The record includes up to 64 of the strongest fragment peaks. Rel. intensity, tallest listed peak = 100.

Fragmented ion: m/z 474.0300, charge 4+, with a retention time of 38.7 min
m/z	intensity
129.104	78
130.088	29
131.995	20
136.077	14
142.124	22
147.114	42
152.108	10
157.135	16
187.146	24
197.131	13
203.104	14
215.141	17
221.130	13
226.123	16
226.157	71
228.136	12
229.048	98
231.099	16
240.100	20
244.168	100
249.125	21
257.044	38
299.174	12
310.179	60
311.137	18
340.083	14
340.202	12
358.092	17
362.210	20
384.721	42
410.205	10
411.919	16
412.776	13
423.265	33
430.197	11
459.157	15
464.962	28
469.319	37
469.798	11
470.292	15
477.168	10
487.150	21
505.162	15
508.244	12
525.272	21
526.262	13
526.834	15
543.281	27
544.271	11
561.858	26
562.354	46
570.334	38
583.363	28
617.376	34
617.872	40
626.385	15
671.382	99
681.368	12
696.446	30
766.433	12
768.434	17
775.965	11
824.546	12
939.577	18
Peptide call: LTEQAVQAIN(+0.98)KLNPKPK (98%)
PTMs: deamidation on N10
Elemental formula: C84H145N23O26
Mass error: +9.4 ppm
Explained intensity: 44%
Protein: Serine/threonine-protein phosphatase CPPED1 (CPPED1, Q9BRF8)
Protein's organism: Homo sapiens
Neutral mass: 1892.091 Da
Peak assignments: 244.168 is y2+, 129.104 is y1-H2O+, 226.157 is y2-H2O+, 562.354 is y10++, 147.114 is y1+, 617.872 is y11-NH3++, 469.319 is y4+, 696.446 is y6+, 130.088 is y1-NH3+, 583.363 is y5+, 543.281 is b5+, 187.146 is a2+, 525.272 is b5-H2O+, 939.577 is y8+, 215.141 is b2+, 526.834 is y9++, 626.385 is y11++, 470.292 is y8++, 412.776 is y7++, 526.262 is b5-NH3+, 197.131 is b2-H2O+, 340.202 is internal-NPK, 299.174 is internal-QAV, 824.546 is y7+, 430.197 is internal-TEQA

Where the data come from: Taxonomy: Homo sapiens. The peptides come from proteins digested with trypsin. Frag. method: HCD.